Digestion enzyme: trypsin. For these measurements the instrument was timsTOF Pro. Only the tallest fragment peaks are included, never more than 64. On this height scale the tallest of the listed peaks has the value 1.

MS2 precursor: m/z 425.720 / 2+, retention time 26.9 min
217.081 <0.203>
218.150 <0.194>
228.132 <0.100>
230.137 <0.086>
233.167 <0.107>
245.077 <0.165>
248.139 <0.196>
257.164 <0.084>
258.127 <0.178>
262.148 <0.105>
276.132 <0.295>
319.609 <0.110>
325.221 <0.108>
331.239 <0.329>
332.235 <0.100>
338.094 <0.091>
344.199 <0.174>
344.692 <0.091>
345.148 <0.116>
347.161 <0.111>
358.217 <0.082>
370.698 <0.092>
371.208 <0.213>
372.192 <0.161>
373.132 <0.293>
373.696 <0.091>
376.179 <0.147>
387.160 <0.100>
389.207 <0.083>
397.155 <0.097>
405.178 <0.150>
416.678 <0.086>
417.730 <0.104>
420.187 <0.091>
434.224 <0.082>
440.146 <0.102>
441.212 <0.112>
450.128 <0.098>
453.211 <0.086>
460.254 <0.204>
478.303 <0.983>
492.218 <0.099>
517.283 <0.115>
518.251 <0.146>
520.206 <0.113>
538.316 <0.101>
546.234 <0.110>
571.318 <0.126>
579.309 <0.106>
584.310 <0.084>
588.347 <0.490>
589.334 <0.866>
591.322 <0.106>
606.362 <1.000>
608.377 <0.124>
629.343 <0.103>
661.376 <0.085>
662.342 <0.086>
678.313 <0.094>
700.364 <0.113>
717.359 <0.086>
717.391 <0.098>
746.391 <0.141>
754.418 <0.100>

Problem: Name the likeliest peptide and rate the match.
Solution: DEQFIAK
Match confidence: fairly high
Not ruled out: none

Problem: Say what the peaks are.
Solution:
217.081: a2
218.150: y2
245.077: b2
331.239: y3
373.132: b3
405.178: int. EQF
460.254: int. QFIA
478.303: y4
520.206: b4
589.334: y5-NH3
606.362: y5
717.391: y6-H2O